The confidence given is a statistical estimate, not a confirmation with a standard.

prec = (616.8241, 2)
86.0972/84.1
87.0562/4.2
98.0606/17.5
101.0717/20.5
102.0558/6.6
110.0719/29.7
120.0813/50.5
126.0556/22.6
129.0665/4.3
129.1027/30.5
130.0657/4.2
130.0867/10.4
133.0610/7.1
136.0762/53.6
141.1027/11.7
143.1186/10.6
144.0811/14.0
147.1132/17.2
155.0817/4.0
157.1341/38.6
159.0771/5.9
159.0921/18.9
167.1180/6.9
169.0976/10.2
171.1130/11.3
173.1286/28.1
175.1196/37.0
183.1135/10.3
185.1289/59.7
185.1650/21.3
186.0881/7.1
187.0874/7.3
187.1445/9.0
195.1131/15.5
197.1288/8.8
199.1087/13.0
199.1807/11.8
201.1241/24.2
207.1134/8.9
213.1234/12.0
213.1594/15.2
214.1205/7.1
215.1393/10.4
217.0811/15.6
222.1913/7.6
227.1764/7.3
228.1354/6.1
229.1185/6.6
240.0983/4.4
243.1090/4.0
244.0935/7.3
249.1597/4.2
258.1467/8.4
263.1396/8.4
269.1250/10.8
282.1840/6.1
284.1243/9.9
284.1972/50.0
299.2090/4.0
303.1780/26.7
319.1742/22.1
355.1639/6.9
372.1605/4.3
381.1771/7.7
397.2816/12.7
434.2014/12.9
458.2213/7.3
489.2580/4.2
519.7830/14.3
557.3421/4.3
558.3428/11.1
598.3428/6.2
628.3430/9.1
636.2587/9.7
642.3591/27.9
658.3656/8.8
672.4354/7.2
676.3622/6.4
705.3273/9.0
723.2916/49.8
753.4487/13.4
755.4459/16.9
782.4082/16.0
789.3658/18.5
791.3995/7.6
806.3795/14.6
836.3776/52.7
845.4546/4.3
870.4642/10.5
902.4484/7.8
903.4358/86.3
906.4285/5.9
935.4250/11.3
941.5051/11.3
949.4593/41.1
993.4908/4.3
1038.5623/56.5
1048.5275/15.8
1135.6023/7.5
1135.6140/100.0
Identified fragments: 175.1196 = y1, 319.1742 = y3, 434.2014 = y4, 636.2587 = y6, 723.2916 = y7, 836.3776 = y8, 949.4593 = y9, 1048.5275 = y10, 185.1289 = b2, 284.1972 = b3, 397.2816 = b4, 167.1180 = b2-H2O, 157.1341 = a2, 86.0972 = Imm-L/I
Best match: AIVILSSDDGSR (0.99)
PTMs: none
Error: -5.8 ppm
Cleavages seen: 8 of 11
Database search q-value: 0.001
Source protein: Coatomer subunit zeta (SMACR_05829, A0A8S8ZLV3)
Residues: 12-23
Protein's organism: Sordaria macrospora

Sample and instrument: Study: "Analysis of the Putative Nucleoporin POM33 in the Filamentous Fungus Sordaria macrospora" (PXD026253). The specimen is from Sordaria macrospora. Conditions of this sample: material: mycelium; medium: biomalt maize medium (BMM), liquid; time: 3 days growth; extract: anti-TagRFP-T pulldown, in-gel tryptic digest. The peptides come from proteins digested with trypsin. Acquired on Q Exactive HF. Processing: isotope clusters collapsed and converted to charge 1; other peaks left as measured.